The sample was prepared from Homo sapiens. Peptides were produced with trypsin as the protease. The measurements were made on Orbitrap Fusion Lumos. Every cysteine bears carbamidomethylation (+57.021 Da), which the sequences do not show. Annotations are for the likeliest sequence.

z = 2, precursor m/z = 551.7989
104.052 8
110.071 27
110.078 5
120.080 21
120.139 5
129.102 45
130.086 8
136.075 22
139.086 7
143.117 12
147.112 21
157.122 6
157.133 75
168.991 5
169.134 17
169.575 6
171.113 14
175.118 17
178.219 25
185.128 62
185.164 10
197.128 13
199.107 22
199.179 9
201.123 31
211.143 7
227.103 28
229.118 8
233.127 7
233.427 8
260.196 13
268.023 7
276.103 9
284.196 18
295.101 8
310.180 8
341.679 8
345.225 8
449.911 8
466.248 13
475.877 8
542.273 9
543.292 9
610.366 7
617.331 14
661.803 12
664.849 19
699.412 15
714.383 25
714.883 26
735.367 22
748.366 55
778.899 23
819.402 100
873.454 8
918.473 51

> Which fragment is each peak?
{"y(1) +K": 147.112, "y(2) +L": 260.196, "y(5) +NEN": 617.331, "y(6) +M": 748.366, "y(7) +A": 819.402, "y(8) +V": 918.473, "b(2) +AL": 185.128, "b(3) +V": 284.196, "y(1)-H2O": 129.102, "y(1)-NH3": 130.086, "a(2)": 157.133, "p-NH3++": 543.292, "internal-VA-CO": 143.117, "internal-VA": 171.113, "imm M": 104.052}

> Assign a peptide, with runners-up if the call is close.
ALVAMNENLK
Reliability: 99%
Other candidates: n/a

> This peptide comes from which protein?
Coiled-coil domain-containing protein 93 (CCDC93, Q567U6), residues 388 to 397.

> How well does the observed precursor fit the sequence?
The error is -1.8 ppm relative to the theoretical m/z of 551.7999.

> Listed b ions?
b2 and b3.

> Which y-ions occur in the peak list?
y1, y2, y5, y6, y7 and y8.